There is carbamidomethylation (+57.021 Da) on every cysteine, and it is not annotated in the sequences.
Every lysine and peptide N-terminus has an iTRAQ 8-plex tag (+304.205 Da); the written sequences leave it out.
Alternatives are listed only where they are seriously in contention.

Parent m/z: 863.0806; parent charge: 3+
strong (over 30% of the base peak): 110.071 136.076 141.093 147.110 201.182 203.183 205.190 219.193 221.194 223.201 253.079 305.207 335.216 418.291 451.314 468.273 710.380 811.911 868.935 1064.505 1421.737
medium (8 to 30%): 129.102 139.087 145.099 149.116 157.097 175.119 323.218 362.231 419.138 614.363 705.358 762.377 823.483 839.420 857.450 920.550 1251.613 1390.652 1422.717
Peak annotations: y10+ = 1064.51, b1+ +Y = 468.27, b4+ +GGQ = 710.38, b5+ +F = 857.45, b10++ = 705.36, b11++ +N = 762.38, b12++ +V = 811.91, b13++ +N = 868.94, b5-H2O+ = 839.42, imm. Y = 136.08
Proposed peptide: YGGQFPSRPDNVNFEDVDGVA
Estimated probability: 90%
Intensity explained: 28%
Cleavages seen: 7 of 20
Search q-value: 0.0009
Measured neutral mass: 2586.220 Da
Peptide ends: one end was not made by the enzyme

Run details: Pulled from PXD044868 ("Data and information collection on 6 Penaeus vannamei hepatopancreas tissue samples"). The analysed material came from Penaeus vannamei. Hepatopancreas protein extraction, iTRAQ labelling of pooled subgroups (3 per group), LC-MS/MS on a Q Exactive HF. Conditions of this sample: material: hepatopancreas; treatment: white spot syndrome virus infection; time: 12 h post infection. The digesting enzyme was trypsin. The instrument in this experiment was Q Exactive HF.